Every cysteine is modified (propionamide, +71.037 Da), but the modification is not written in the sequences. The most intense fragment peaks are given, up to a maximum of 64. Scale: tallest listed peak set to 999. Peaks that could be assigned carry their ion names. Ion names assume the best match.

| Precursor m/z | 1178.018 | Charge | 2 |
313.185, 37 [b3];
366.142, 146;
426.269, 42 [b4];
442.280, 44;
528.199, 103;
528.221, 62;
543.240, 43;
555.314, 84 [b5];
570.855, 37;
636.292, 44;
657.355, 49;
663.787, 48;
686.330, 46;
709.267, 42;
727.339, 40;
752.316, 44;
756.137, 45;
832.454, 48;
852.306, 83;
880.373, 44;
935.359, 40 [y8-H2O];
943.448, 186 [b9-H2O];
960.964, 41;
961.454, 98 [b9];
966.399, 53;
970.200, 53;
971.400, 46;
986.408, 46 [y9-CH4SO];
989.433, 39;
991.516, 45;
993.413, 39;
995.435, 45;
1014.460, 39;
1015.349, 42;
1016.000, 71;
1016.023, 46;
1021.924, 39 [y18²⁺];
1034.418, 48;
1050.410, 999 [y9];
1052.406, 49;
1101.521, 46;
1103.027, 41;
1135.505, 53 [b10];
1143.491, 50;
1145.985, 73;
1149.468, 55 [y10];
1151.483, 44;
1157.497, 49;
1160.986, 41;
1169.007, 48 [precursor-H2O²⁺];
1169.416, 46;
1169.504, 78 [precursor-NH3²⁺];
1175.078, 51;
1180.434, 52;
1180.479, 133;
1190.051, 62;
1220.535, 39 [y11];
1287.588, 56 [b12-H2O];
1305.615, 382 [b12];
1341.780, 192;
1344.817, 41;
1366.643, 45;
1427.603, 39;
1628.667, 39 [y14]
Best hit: ALQLEDGSFCAVPEGSENDM(+15.99)R
Confidence in the match: probable
Molecular formula: C96H151N27O38S2; Theoretical neutral mass: 2354.0155 Da; Matched intensity: 47%; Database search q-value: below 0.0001

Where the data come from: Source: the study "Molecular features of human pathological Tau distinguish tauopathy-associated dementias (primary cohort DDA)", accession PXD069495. The sample comes from Homo sapiens. The proteins were cleaved with trypsin. The spectra were recorded on timsTOF Pro.